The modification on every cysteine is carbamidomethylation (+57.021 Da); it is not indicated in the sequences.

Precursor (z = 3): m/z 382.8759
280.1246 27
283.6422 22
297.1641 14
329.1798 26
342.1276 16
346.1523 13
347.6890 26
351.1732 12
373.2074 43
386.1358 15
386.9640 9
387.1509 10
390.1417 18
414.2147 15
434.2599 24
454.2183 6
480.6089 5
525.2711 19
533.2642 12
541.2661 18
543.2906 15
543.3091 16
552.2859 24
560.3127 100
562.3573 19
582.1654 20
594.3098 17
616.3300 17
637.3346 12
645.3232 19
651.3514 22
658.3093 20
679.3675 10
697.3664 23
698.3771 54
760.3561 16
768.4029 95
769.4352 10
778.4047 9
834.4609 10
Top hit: VAAHAHGASGIR 90%
Mods: none | Error: +0.4 ppm | Backbone bonds with an ion: 3 of 11 | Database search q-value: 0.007 | Source protein: L-lysine/L-arginine carboxypeptidase (CCNA_02754, A0A0H3CAM5) | Residues: 252-263
What each peak is:
280.1246 27 unknown
283.6422 22 unknown
297.1641 14 unknown
329.1798 26 int. ASGI
342.1276 16 unknown
346.1523 13 unknown
347.6890 26 unknown
351.1732 12 unknown
373.2074 43 unknown
386.1358 15 unknown
386.9640 9 unknown
387.1509 10 unknown
390.1417 18 unknown
414.2147 15 unknown
434.2599 24 unknown
454.2183 6 unknown
480.6089 5 unknown
525.2711 19 unknown
533.2642 12 unknown
541.2661 18 unknown
543.2906 15 y_6-NH3
543.3091 16 unknown
552.2859 24 unknown
560.3127 100 y_6
562.3573 19 unknown
582.1654 20 unknown
594.3098 17 unknown
616.3300 17 unknown
637.3346 12 unknown
645.3232 19 unknown
651.3514 22 unknown
658.3093 20 unknown
679.3675 10 y_7-H2O
697.3664 23 y_7
698.3771 54 unknown
760.3561 16 unknown
768.4029 95 y_8
769.4352 10 unknown
778.4047 9 unknown
834.4609 10 unknown

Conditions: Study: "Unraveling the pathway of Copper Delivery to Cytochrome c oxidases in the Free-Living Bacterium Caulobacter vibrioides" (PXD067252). The sample originates from Caulobacter vibrioides NA1000. Recorded for this sample: strain: NA1000; material: whole cells. The peptides come from proteins digested with trypsin. The instrument in this experiment was timsTOF Pro.